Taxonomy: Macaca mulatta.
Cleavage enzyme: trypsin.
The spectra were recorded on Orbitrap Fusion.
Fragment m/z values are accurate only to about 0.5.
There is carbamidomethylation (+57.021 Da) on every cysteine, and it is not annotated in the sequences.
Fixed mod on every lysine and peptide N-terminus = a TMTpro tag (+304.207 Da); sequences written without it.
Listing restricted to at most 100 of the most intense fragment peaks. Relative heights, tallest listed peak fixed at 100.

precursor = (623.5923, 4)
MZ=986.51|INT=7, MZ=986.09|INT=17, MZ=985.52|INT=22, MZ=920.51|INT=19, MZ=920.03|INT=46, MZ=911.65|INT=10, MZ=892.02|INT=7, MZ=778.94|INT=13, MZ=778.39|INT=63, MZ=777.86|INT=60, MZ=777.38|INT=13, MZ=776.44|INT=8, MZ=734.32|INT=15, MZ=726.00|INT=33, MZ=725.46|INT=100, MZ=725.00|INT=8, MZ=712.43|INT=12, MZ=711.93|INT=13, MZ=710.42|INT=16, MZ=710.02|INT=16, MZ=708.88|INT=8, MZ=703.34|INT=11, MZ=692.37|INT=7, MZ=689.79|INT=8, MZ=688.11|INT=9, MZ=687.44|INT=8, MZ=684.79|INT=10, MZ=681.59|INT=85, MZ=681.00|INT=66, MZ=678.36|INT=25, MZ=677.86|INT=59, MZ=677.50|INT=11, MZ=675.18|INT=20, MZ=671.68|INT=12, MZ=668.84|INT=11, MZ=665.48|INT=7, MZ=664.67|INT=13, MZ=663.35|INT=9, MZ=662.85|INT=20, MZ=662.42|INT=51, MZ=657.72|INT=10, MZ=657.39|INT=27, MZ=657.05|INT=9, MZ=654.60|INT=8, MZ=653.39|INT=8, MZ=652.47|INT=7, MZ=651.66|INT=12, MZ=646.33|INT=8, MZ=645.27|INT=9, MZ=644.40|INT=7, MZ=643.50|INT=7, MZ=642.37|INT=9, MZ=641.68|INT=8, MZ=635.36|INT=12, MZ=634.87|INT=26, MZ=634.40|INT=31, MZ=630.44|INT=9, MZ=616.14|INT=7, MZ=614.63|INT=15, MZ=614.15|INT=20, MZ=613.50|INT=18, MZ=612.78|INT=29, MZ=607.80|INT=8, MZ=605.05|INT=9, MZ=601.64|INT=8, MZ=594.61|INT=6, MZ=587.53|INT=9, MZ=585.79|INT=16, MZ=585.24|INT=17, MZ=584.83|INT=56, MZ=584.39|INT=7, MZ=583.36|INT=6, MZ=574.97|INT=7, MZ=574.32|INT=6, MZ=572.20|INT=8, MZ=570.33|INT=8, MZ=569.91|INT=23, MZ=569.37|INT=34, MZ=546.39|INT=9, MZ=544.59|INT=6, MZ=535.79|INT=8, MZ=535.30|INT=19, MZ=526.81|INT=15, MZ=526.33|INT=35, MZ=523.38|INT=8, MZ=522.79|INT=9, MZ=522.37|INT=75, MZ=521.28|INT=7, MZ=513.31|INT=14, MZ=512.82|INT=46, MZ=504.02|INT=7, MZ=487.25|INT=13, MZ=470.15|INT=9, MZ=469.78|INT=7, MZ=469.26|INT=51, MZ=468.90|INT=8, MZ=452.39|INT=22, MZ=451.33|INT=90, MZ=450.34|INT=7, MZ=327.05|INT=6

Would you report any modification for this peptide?
No.

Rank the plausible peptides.
DQGSFTEVVSISNLGMAK - very high

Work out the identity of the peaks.
y(1) (451.33), y(2) (522.37), y(3) (653.39), y(4) (710.42), y(6)^2+ (469.26), y(7)^2+ (512.82), y(8)^2+ (569.37), y(9)^2+ (612.78), y(10)^2+ (662.42), y(11)^2+ (711.93), y(12)^2+ (776.44), b(9)^2+ (634.40), b(10)^2+ (677.86), b(11)^2+ (734.32), b(12)^2+ (778.39), b(15)^2+ (920.03), b(16)^2+ (985.52), b(11)-H2O^2+ (725.46), y(1) 13C (452.39)

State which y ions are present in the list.
y1, y2, y3, y4, y6, y7, y8, y9, y10, y11 and y12.